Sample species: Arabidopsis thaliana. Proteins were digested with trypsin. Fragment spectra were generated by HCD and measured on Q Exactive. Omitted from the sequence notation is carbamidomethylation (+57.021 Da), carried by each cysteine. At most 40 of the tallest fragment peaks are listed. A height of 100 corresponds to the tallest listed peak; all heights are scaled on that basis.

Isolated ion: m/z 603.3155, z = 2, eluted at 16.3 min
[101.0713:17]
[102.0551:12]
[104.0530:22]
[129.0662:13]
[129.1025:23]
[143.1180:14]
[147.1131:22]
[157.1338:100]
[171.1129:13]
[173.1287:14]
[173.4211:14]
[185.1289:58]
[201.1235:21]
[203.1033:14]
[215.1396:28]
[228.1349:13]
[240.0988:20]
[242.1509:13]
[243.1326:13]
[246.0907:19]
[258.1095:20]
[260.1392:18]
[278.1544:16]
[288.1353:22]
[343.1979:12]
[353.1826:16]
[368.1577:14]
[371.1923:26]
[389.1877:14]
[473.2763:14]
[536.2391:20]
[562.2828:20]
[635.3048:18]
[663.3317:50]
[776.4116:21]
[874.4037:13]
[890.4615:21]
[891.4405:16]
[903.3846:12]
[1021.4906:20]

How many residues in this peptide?
It has 11 residues.

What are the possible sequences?
LAMNITTEQGK, very strong, 99%

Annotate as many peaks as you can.
Imm-Q (101.0713) | Imm-E (102.0551) | Imm-M (104.0530) | y1-H2O+ (129.1025) | y1+ (147.1131) | a2+ (157.1338) | b2+ (185.1289) | y5+ (562.2828) | y6+ (663.3317) | y7+ (776.4116) | y8+ (890.4615) | y9+ (1021.4906)

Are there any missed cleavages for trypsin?
No missed sites.